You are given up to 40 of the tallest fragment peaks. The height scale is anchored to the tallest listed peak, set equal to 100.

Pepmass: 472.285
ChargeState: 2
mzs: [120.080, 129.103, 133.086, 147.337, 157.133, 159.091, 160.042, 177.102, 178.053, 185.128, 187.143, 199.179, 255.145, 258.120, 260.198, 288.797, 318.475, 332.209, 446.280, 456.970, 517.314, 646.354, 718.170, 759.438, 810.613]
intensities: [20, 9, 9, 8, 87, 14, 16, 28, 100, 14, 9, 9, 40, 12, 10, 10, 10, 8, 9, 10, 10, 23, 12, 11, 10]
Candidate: ALIEAWLK (99%)
Molecular formula: C46H74N10O11 | Calculated monoisotopic mass: 942.5539 Da | Cleavages seen: 5 of 7 | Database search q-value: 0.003 | Residues the ladder does not order: A1-L2, L7-K8
Fragment annotation: a2 = 157.13 | y5 = 646.35 | b2 = 185.13 | immonium W = 159.09 | y6 = 759.44 | y4 = 517.31 | y2 = 260.20 | y1-18 = 129.10 | y3 = 446.28

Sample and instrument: The proteins had been digested by trypsin. Acquired on Orbitrap Fusion. Charge deconvolution was applied to those fragments whose charge was readable.